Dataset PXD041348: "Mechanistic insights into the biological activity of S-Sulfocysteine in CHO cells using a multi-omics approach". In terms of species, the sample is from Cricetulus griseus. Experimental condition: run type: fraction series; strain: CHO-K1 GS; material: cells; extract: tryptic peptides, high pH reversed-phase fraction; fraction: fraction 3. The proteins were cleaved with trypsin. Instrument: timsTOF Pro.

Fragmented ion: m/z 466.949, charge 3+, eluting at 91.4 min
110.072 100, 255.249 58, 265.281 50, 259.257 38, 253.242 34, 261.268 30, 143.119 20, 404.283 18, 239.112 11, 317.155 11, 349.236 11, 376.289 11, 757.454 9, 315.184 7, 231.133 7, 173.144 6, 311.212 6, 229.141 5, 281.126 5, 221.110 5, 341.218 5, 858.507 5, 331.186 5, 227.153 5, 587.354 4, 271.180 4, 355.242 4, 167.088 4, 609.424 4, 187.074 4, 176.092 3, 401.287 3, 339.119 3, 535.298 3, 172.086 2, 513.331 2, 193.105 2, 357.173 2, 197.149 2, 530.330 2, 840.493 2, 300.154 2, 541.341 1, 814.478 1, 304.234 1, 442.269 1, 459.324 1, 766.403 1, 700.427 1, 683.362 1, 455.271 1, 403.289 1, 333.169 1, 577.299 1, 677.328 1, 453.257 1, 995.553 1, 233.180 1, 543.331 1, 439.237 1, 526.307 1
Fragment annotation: 110.072 (imm(H)), 404.283 (b1+), 376.289 (a1+), 757.454 (y7+), 858.507 (y8+), 587.354 (y5+), 271.180 (y2-NH3+), 401.287 (y3+), 530.330 (y4+), 840.493 (y8-H2O+), 300.154 (internal-LGE), 541.341 (b2+), 700.427 (y6+), 995.553 (y9+)
Hits:
1. (tmtpro)-VHTGLGELLR (fairly high, 90%)
Mods: a TMTpro tag on the N-terminus
Molecular formula: C56[13C]7H108N16[15N]2O17
Intensity explained: 30%
Cleavages seen: 7 of 9
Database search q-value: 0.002
Neutral mass: 1397.825 Da
Termini: one end was not made by the enzyme